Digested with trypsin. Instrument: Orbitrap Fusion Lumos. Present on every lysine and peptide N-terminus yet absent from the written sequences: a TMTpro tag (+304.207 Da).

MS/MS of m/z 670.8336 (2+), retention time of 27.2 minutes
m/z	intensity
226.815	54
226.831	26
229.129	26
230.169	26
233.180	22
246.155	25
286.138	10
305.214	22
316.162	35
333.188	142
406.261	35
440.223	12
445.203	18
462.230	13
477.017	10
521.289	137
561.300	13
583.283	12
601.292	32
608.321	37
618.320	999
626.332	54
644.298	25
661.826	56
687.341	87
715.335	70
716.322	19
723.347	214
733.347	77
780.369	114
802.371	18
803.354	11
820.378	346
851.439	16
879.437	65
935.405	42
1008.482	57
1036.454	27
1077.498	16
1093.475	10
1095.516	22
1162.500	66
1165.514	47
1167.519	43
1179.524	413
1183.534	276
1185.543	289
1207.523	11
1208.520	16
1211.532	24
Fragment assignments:
- y(6), 618.320
- y(8), 820.378
- b(4), 723.347
- y(3), 333.188
- b(2), 521.289
- b(5), 780.369
- y(7), 733.347
- y(7)-18, 715.335
- b(6), 879.437
- b(7), 1008.482
- prec-18^2, 661.826
- y(9), 935.405
- b(3), 608.321
- b(1), 406.261
- y(3)-17, 316.162
- y(6)-17, 601.292
- y(2)-17, 229.129
- y(2), 246.155
- whole tag, 305.214
- b(8), 1095.516
- y(7)-17, 716.322
- y(4)-17, 445.203
- y(8)-18, 802.371
- a(6), 851.439
- b(8)-18, 1077.498
- y(4), 462.230
- y(5), 561.300
- y(8)-17, 803.354
- internal-GVE, 286.138
Match: TDSN[Deamidated]GVESAR
Assignment confidence: 0.99
Alternative assignments: none found
Modified residues: deamidation on N4 | Monoisotopic mass: 1339.6540 Da | Precursor error: -1.0 ppm | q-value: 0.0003 | Order taken from the database: A9-R10